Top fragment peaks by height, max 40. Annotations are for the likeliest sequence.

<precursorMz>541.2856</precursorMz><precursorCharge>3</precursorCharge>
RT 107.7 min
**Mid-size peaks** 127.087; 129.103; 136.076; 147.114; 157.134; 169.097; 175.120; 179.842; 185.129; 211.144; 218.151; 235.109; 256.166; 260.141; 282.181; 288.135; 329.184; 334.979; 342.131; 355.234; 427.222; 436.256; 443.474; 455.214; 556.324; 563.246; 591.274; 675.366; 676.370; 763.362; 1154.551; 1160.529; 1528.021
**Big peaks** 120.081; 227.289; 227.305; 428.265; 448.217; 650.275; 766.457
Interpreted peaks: 175.120 is y1, 448.217 is y4, 563.246 is y5, 650.275 is y6, 763.362 is y7, 185.129 is b2, 256.166 is b3, 355.234 is b4, 157.134 is a2, 136.076 is immonium Y
Best candidate: ALAVIDYLISN(+0.98)GSER [very strong]
Theoretical neutral mass: 1620.8359 Da
Error: -0.6 ppm
Share of listed intensity explained: 31%
Bonds covered: 8 of 14
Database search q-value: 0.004
Measured neutral mass: 1620.835 Da
Order not shown by the fragments: A1-L2, I5-L8, G12-E14

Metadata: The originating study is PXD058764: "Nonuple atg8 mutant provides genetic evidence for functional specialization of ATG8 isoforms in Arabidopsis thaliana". Organism of origin: Arabidopsis thaliana. Enzyme: trypsin. Run on Orbitrap Exploris 480, fragmented with HCD.